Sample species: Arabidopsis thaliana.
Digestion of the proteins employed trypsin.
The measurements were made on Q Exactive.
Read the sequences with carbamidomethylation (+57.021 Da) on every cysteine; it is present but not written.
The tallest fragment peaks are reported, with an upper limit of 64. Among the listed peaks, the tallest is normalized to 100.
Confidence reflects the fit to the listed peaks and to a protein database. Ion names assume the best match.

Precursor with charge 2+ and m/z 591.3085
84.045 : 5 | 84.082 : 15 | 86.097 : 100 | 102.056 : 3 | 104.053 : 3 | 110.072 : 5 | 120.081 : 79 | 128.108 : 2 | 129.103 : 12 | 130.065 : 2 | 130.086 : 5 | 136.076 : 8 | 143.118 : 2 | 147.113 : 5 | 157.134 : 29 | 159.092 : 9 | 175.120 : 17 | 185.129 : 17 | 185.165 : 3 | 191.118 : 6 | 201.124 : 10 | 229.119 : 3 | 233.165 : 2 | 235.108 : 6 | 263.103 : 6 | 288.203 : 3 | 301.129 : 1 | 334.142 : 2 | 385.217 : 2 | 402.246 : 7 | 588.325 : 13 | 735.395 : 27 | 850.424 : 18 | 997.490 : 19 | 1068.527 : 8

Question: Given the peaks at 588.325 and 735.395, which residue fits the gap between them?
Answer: The gap equals 147.070 and corresponds to phenylalanine (F), which has a residue mass of 147.068.

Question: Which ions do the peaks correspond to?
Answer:
175.120 y1
288.203 y2
402.246 y3
588.325 y4
735.395 y5
850.424 y6
997.490 y7
1068.527 y8
185.129 b2
385.217 y3-NH3
157.134 a2
235.108 int(FD-CO)
263.103 int(FD)
301.129 int(WN)
334.142 int(AFD)
86.097 immonium L/I
120.081 immonium F
159.092 immonium W

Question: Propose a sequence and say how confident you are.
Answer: LAFDFWNLR (99%)

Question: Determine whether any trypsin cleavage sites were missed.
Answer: No.

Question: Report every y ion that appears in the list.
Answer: y1, y2, y3, y4, y5, y6, y7 and y8.

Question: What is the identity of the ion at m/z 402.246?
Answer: The peak at m/z 402.246 is y3: the last 3 residues (NLR), charge 1+.